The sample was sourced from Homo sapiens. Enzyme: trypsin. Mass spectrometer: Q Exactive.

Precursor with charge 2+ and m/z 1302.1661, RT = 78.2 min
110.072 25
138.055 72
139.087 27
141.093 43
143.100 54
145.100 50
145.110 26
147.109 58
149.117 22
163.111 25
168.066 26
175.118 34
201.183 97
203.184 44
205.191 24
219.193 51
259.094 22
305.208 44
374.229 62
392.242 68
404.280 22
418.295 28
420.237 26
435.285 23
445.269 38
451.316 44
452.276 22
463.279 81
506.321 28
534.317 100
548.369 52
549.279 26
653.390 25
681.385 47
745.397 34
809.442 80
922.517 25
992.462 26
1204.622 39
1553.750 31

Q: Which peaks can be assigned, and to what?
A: 175.12 y1; 549.28 y4; 745.40 y6; 992.46 y8; 1204.62 y10; 1553.75 y13; 392.24 b1; 463.28 b2; 534.32 b3; 681.39 b4; 809.44 b5; 922.52 b6; 445.27 b2-H2O; 435.29 a2; 506.32 a3; 653.39 a4

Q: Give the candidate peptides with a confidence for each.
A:
1. [+304.2054]-SAAFQIQSFDIVC[+57.0215]SPVWTSR [almost certain]

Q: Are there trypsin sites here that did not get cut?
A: Missed sites: 0.

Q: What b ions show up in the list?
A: b1, b2, b3, b4, b5 and b6.

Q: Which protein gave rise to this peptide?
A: Collagen alpha-1(XII) chain (COL12A1, Q99715), residues 2698 to 2717.

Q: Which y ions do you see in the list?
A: y1, y4, y6, y8, y10 and y13.